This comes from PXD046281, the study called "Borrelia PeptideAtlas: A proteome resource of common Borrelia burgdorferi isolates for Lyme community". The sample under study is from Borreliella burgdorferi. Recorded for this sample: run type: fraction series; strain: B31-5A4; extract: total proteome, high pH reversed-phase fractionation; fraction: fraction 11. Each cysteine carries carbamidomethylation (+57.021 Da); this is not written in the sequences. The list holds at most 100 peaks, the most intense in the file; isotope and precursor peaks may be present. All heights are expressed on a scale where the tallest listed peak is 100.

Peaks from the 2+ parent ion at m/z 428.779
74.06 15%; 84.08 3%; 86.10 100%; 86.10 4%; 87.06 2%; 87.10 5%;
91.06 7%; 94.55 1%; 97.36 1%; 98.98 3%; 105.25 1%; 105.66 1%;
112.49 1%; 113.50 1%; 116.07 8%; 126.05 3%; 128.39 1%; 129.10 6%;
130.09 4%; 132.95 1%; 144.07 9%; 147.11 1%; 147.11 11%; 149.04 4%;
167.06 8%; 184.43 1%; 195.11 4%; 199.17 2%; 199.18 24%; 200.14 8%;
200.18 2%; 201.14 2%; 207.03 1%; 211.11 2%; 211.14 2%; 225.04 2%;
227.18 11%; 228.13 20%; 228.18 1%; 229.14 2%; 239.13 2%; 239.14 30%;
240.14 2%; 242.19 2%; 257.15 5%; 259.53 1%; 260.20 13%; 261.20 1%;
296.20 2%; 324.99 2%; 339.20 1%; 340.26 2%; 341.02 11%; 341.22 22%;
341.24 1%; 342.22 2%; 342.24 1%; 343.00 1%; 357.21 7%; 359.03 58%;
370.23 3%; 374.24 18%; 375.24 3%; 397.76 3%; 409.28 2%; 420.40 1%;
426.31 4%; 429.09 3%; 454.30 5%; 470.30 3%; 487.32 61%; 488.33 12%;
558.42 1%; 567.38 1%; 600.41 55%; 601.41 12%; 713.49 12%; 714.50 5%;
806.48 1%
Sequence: (ac)-TLINILK 0.85 / (ac)-TLIINLK 0.10
These differ by one swap of neighbours.
Chemical formula: C40H73N9O11
Neutral mass: 855.543 Da
Residues the ladder does not order: N4-I5
Fragment matches, taking the likeliest candidate: 86.10 [imm L/I]; 487.32 [y4]; 600.41 [y5]; 239.14 [b2-H2O]; 199.18 [int(LI-CO)]; 341.22 [int(LIN)]; 228.13 [int(IN)]; 74.06 [imm T]; 260.20 [y2]; 601.41 [y5+i]; 488.33 [y4+i]; 713.49 [y6]; 227.18 [int(LI)]; 147.11 [y1]; 144.07 [b1]; 116.07 [a1]; 200.14 [int(IN-CO)]; 129.10 [y1-H2O]; 257.15 [b2]; 454.30 [int(LINI)]; 714.50 [y6+i]; 87.10 [imm L/I+i]; 130.09 [y1-NH3]; 470.30 [y4-NH3]; 370.23 [b3]; 84.08 [imm K-NH3]; 200.18 [int(LI-CO)+i]; 342.22 [int(LIN)+i]; 87.06 [imm N]; 240.14 [b2-H2O+i]; 201.14 [int(IN-CO)+i]; 242.19 [y2-H2O]; 229.14 [int(IN)+i]; 228.18 [int(LI)+i]; 342.24 [a3]; 261.20 [y2+i]